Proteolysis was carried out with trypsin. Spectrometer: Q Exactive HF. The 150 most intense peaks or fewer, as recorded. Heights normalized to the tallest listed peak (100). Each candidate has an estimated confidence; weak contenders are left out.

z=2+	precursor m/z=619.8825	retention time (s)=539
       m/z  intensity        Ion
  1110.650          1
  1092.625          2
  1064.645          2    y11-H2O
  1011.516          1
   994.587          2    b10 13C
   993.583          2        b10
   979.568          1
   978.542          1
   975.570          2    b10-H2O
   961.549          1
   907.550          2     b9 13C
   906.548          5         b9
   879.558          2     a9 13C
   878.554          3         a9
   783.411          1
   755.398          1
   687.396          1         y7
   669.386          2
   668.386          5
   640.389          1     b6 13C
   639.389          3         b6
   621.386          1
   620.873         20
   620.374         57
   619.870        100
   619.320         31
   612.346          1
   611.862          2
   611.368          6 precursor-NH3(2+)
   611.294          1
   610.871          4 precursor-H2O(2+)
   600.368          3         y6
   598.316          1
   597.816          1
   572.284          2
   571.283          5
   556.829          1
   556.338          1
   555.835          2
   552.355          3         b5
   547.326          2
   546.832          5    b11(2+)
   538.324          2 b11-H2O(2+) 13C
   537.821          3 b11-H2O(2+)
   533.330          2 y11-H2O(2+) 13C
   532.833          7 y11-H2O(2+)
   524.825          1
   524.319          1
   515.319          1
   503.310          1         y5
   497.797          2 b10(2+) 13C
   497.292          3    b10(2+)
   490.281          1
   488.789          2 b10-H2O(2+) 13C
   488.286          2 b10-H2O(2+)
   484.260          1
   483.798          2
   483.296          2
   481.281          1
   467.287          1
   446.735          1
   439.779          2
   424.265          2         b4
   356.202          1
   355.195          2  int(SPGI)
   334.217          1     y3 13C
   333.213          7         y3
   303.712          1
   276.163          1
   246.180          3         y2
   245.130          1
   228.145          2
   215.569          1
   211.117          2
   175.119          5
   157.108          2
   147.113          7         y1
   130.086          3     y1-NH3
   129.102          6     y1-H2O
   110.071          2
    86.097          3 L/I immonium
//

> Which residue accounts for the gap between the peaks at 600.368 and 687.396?
Between the peaks lies a gap of 87.028, matching serine (S), for which the residue mass is 87.032.

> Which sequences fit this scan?
RGPIKSPGISVK
Confidence: 0.95
Looks chimeric with: ARVEDALHATR, charge 2, m/z 619.83; its peaks: 175.119 (y1); 228.145 (b2); 276.163 (y2); 484.260 (y4); 571.283 (b5); 755.398 (b7); 783.411 (y7); 1011.516 (y9)